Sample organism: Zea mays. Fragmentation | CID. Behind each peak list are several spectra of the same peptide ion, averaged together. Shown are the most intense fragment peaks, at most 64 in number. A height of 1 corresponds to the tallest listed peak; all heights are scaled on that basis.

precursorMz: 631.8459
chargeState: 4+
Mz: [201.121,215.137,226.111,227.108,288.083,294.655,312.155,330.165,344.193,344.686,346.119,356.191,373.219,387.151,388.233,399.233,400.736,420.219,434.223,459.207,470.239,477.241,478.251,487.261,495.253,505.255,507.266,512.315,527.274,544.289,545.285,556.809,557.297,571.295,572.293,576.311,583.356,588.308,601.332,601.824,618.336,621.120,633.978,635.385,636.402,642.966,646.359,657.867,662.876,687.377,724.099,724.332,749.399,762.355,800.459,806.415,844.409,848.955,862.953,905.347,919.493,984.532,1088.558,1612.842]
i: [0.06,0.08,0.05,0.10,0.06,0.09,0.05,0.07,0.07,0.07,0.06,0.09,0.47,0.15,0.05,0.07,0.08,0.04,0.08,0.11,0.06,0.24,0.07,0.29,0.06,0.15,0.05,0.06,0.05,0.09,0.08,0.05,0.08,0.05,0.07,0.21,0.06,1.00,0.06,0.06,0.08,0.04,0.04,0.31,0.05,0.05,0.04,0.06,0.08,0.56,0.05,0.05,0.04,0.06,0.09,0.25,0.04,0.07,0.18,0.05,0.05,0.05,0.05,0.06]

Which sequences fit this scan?
LTDEIGQKVQIVGDDLLVTNPTR [0.99]

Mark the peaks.
y3 at 373.219, y4 at 487.261, y5 at 588.308, y5^2 at 294.655, y6 at 687.377, y6^2 at 344.193, y7 at 800.459, y7^2 at 400.736, b2 at 215.137, b3 at 330.165, b4 at 459.207, b5 at 572.293, b9 at 984.532, b12^2 at 662.876, b15^2 at 806.415, b16^2 at 862.953, b17^2 at 919.493, y3-17 at 356.191, y4-17 at 470.239, b3-18 at 312.155, a5 at 544.289, internal VT at 201.121, internal GDD at 288.083, internal TDE at 346.119, internal VGDD at 387.151

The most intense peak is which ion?
It is y5 at m/z 588.308: the last 5 residues (TNPTR), charge 1+.

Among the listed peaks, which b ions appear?
b2, b3, b4, b5, b9, b12, b15, b16 and b17.

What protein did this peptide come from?
Enolase 1 (ENO1, P26301), residues 316 to 338.

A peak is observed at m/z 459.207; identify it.
Ion: b4. m/z: 459.207. Corresponds to the first 4 residues (LTDE), charge 1+.